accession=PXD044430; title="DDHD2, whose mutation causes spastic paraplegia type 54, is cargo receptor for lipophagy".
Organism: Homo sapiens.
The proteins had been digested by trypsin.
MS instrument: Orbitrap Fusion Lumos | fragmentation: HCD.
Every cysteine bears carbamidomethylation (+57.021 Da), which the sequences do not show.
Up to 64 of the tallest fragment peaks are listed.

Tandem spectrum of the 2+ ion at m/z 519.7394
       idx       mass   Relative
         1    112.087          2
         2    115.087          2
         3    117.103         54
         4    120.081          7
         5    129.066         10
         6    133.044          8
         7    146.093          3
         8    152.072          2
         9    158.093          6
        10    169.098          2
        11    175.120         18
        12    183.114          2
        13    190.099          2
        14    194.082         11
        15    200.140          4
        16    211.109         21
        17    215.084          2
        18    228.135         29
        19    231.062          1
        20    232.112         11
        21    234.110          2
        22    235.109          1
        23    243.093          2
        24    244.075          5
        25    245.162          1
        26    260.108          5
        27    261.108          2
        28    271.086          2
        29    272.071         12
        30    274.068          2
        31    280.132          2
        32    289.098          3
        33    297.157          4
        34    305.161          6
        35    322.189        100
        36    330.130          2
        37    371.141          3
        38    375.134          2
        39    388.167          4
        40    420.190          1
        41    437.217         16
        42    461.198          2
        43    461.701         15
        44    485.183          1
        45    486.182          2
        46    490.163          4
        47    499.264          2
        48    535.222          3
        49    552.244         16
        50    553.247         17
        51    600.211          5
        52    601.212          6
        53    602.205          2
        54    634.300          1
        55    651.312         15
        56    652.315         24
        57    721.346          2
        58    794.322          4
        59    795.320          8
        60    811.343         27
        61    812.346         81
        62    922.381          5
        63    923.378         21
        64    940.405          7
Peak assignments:
b2: 228.135
y6: 811.343
b2-NH3: 211.109
y1: 175.120
y5: 651.312
immonium C(cam): 133.044
immonium F: 120.081
y1-NH3: 158.093
b3: 388.167
a2: 200.140
y6-NH3: 794.322
b3-NH3: 371.141
immonium R-NH3: 112.087
Candidates, best first: {"NLCEEFAR": "80%", "something else": "20%"}